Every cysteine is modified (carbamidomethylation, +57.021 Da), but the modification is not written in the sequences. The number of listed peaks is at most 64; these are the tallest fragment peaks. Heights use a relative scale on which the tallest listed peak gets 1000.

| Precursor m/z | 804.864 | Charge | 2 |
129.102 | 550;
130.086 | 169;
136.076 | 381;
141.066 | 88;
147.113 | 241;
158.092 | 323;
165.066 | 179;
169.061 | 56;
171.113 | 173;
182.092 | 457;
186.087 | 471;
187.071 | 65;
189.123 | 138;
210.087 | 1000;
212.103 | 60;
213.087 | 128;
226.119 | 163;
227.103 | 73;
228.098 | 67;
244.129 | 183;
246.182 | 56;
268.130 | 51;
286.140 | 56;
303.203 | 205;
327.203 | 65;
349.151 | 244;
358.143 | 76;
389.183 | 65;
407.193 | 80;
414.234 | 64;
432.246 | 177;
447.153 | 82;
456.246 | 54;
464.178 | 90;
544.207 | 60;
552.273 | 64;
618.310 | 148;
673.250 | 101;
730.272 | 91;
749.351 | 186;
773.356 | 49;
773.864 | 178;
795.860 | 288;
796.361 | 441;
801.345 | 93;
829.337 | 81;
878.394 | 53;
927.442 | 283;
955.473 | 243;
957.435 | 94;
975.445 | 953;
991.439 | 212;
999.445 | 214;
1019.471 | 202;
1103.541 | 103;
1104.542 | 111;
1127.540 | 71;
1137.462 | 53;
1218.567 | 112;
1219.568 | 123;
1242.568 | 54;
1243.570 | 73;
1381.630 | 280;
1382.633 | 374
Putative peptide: (ac)-NAYDKPEMGEEGVK
Posterior probability: 0.50
Runners-up: NAYDK(ac)PEMGEEGVK 0.30
Observed mass: 1607.713 Da
Interpreted peaks, taking the likeliest candidate:
ion	m/z
y1	147.113
y2	246.182
y3	303.203
y4	432.246
y6	618.310
y7	749.351
y8	878.394
y9	975.445
y10	1103.541
y10^2+	552.273
y11	1218.567
y12	1381.630
b2	228.098
y1-H2O	129.102
y1-NH3	130.086
y4-H2O	414.234
y9-H2O	957.435
b2-H2O	210.087
prec-H2O^2+	795.860
internal-GE-H2O	169.061
internal-GE	187.071
internal-PE	227.103
internal-DK	244.129
internal-EGV-H2O	268.130
internal-EGV	286.140
internal-PEM	358.143
internal-YDK	407.193
internal-EMGE	447.153
internal-PEMGE	544.207
internal-PEMGEE	673.250
imm Y	136.076
prec-H2O^2+ isotope	796.361
y10 isotope	1104.542
y11 isotope	1219.568
y12 isotope	1382.633

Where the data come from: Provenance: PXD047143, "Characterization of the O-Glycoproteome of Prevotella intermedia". The sample was taken from Prevotella intermedia ATCC 25611 = DSM 20706. Experimental condition: strain: ATCC 25611. The proteins had been digested by trypsin. The spectra were recorded on Orbitrap Fusion Lumos.